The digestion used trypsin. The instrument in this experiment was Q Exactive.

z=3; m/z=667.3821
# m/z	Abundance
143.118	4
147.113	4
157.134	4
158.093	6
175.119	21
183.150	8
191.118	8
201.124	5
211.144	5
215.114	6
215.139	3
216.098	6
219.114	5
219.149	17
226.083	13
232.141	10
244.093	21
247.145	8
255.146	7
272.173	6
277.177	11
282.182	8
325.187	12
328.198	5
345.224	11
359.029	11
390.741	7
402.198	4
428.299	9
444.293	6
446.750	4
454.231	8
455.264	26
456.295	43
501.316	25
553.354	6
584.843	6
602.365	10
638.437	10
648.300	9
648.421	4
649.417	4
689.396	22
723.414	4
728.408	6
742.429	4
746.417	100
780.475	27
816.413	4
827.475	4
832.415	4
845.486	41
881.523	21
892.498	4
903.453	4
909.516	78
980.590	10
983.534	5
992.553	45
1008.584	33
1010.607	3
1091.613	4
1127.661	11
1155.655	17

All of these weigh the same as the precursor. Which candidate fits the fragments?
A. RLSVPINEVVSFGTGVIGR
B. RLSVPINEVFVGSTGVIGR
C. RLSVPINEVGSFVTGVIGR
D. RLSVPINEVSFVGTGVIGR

Candidate B. Match counts for b and y ions: 16 for A, 19 for B, 16 for C and 16 for D.

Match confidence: 0.99
Annotated peaks: 175.119 -> y1; 232.141 -> y2; 345.224 -> y3; 444.293 -> y4; 501.316 -> y5; 602.365 -> y6; 689.396 -> y7; 746.417 -> y8; 845.486 -> y9; 992.553 -> y10; 1091.613 -> y11; 456.295 -> b4; 277.177 -> b5²⁺; 780.475 -> b7; 390.741 -> b7²⁺; 909.516 -> b8; 455.264 -> b8²⁺; 1008.584 -> b9; 1155.655 -> b10; 158.093 -> y1-NH3; 215.114 -> y2-NH3; 328.198 -> y3-NH3; 728.408 -> y8-H2O; 827.475 -> y9-H2O; 648.421 -> b6-H2O; 892.498 -> b8-NH3; 446.750 -> b8-NH3²⁺; 428.299 -> a4; 881.523 -> a8; 980.590 -> a9; 1127.661 -> a10; 183.150 -> internal-PI-CO; 201.124 -> internal-LS; 211.144 -> internal-PI; 216.098 -> internal-NE-CO; 219.149 -> internal-VF-CO; 226.083 -> internal-NE-H2O; 244.093 -> internal-NE; 247.145 -> internal-VF; 325.187 -> internal-PIN; 454.231 -> internal-PINE